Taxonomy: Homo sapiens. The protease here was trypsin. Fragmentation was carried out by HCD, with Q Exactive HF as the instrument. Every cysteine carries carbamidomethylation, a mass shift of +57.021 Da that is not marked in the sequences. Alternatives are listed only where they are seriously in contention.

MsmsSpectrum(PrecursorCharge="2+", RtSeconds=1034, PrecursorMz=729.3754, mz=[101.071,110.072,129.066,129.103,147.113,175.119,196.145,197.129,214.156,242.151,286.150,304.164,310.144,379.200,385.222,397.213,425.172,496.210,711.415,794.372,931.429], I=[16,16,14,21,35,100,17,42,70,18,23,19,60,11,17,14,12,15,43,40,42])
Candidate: QIATLHAQVADM[Dioxidation]K, probability 90%
PTMs: dioxidation on M12 | Chemical formula: C61H104N18O21S | Explained intensity: 56% | Cleavages seen: 7 of 12 | Measured neutral mass: 1456.736 Da
What each peak is: {"a1+": 101.07, "H immonium": 110.07, "y1-H2O+": 129.10, "y1+": 147.11, "a2+": 214.16, "b2+": 242.15, "y2+": 310.14, "b4-NH3+": 397.21, "y3+": 425.17, "y4+": 496.21, "y7+": 794.37, "y8+": 931.43}